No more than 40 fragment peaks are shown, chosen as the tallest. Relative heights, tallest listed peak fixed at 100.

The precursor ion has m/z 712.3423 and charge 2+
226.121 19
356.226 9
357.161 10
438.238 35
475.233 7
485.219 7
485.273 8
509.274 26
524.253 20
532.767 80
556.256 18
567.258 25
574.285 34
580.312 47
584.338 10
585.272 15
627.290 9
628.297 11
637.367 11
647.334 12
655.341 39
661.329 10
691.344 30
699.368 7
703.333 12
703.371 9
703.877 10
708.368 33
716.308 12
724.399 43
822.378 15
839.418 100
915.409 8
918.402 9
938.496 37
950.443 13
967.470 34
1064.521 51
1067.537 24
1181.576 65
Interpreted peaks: y(3) (438.24); y(4) (509.27); y(5) (580.31); y(6) (708.37); y(7) (839.42); y(8) (967.47); y(9) (1064.52); y(9)^2 (532.77); b(5) (585.27); b(6) (716.31); b(8) (915.41); y(6)-NH3 (691.34); y(7)-NH3 (822.38); y(8)-NH3 (950.44); y(9)-NH3^2 (524.25); y(10)-H2O^2 (574.29); b(5)-H2O (567.26); precursor-H2O^2 (703.33); PQ internal (226.12); PQM internal (357.16); PQMQ internal (485.22); PQMQA internal (556.26)
Best match: (pyro)-EFTPQMQAAYQK [possible]
Neutral mass: 1422.670 Da

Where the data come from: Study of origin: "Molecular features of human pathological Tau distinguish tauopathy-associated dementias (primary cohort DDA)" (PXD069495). The sample is from Homo sapiens. Recorded for this sample: material: cerebral cortex; clinical group: Alzheimer disease; extract: sarkosyl-insoluble fraction. Peptides were produced with trypsin as the protease. Data were collected on timsTOF Pro.